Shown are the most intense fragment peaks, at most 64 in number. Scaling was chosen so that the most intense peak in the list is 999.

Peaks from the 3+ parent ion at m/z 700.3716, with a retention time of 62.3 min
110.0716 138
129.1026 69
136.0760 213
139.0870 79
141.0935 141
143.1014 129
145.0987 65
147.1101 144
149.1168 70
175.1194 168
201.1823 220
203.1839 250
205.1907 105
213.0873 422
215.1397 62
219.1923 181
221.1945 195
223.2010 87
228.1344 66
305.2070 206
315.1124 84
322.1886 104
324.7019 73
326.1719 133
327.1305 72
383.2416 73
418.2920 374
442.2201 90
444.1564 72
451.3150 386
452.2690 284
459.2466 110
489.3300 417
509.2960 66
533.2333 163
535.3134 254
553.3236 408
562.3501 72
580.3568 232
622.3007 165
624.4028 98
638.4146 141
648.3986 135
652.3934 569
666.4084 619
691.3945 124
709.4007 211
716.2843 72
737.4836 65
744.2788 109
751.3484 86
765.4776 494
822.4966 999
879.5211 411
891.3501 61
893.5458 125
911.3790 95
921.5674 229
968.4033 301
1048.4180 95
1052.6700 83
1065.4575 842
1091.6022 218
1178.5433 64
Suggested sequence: [+304.2054]-FTLVGVLPGC[+57.0215]EYHFR, confident, 99%
Theoretical neutral mass: 2098.0977 Da
Precursor mass error: -2.2 ppm
Cleavages seen: 13 of 14
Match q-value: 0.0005
Order not fixed by the main ion series: F1-T2
Ions assigned:
110.0716  immonium H
136.0760  immonium Y
175.1194  y1
215.1397  int(TL)
315.1124  int(PGC[+57.0215])
322.1886  y2
442.2201  y3-NH3
444.1564  int(PGC[+57.0215]E)
459.2466  y3
533.2333  y8 2+
535.3134  b2-H2O
553.3236  b2
622.3007  y4
638.4146  a3
648.3986  b3-H2O
666.4084  b3
737.4836  a4
744.2788  int(PGC[+57.0215]EYH)
751.3484  y5
765.4776  b4
822.4966  b5
911.3790  y6
921.5674  b6
968.4033  y7
1048.4180  y8-NH3
1065.4575  y8
1178.5433  y9
Further peaks fit a co-eluting peptide: [+304.2054]-LAYINPDLALEEK[+304.2054], charge 3, m/z 699.74; its peaks: y1 451.3150, b2 489.3300, y2 580.3568, b3 652.3934, y3 709.4007, b5 879.5211, b7 1091.6022

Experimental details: Organism(s): Sus scrofa domesticus. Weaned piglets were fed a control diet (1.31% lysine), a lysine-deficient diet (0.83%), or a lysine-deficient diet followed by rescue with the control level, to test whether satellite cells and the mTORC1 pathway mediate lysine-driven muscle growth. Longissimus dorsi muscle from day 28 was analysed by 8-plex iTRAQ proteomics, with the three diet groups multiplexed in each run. Muscle lysed in SDS/urea buffer with PMSF, reduced with TCEP, alkylated with iodoacetamide, trypsin digested, iTRAQ 8-plex labelled, pooled and fractionated; nano-LC-MS/MS on an Orbitrap instrument. Experimental condition: run type: fraction series; strain: Duroc x Landrace x Large White crossbred; material: longissimus dorsi skeletal muscle; multiplexed diets: control (1.31% lysine), lysine deficiency (0.83% lysine), lysine rescue, pooled reference; fraction: 14. Proteolysis was carried out with trypsin. How were the spectra acquired? On Orbitrap Fusion, using HCD.